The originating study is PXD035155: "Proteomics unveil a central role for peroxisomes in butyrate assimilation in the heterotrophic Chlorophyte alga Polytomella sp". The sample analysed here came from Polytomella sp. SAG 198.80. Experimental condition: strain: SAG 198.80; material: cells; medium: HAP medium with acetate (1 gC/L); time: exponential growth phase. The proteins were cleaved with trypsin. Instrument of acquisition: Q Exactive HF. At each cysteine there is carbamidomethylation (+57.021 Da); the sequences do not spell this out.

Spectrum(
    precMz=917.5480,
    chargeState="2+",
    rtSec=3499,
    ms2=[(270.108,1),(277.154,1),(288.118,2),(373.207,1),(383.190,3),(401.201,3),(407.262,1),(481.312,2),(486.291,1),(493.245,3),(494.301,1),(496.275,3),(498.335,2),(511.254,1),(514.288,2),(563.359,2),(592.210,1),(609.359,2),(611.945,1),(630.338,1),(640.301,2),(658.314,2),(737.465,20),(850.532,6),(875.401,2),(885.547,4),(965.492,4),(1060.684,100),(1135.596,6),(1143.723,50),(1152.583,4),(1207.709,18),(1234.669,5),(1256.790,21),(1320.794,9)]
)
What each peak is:
y4	498.34
y7 +PAA	737.47
y10 +PII	1060.68
y11 +M[Oxidation]	1207.71
y12 +I	1320.79
b3 +ADT	288.12
b4 +I	401.20
b5 +L	514.29
y4-NH3	481.31
y11-CH4SO	1143.72
b3-H2O	270.11
b4-H2O	383.19
b5-H2O	496.28
b6-H2O	609.36
a4	373.21
a5	486.29
parent-CH4SO^2	885.55
Candidate: ADTILIM[Oxidation]PIIPAAPLLR (strong)
Modified residues: oxidation on M7 | Chemical formula: C85H148N20O22S | Monoisotopic mass: 1833.0798 Da | Mass error: +0.9 ppm | Explained intensity: 77% | Bonds covered: 7 of 16 | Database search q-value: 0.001 | Measured neutral mass: 1833.081 Da | Order not shown by the fragments: A1-T3, P8-I10, P11-A13, P14-R17